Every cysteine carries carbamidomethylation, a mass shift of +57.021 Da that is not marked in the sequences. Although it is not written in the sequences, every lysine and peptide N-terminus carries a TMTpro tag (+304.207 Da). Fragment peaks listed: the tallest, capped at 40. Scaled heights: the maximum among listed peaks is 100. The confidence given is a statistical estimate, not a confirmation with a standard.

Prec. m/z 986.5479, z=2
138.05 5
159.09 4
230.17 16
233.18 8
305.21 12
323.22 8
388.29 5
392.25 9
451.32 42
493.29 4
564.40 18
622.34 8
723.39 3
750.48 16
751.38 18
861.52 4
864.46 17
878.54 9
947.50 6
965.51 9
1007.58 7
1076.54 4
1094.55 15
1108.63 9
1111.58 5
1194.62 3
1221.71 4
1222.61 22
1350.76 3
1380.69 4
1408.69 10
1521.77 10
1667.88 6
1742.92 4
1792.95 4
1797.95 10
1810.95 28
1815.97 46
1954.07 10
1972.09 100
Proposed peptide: STEELTEQWLK (99%)
Formula: C76[13C]14H144N16[15N]4O28 | Precursor mass error: +0.1 ppm | Share of listed intensity explained: 71% | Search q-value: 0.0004 | Protein's organism: Python bivittatus | Neutral mass: 1971.081 Da
Peak identities:
159.09 → imm(W)
305.21 → cleaved tag
392.25 → b1+
451.32 → y1+
493.29 → b2+
564.40 → y2+
622.34 → b3+
723.39 → a4+
750.48 → y3+
751.38 → b4+
861.52 → y4-NH3+
864.46 → b5+
878.54 → y4+
947.50 → b6-H2O+
965.51 → b6+
1007.58 → y5+
1076.54 → b7-H2O+
1094.55 → b7+
1108.63 → y6+
1194.62 → a8+
1221.71 → y7+
1222.61 → b8+
1350.76 → y8+
1380.69 → a9+
1408.69 → b9+
1521.77 → b10+
1972.09 → precursor+

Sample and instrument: The sample comes from Python bivittatus. Proteins were subjected to digestion with trypsin. The spectra were recorded on Q Exactive HF-X. The software merged each recognised isotope cluster into one peak at charge 1.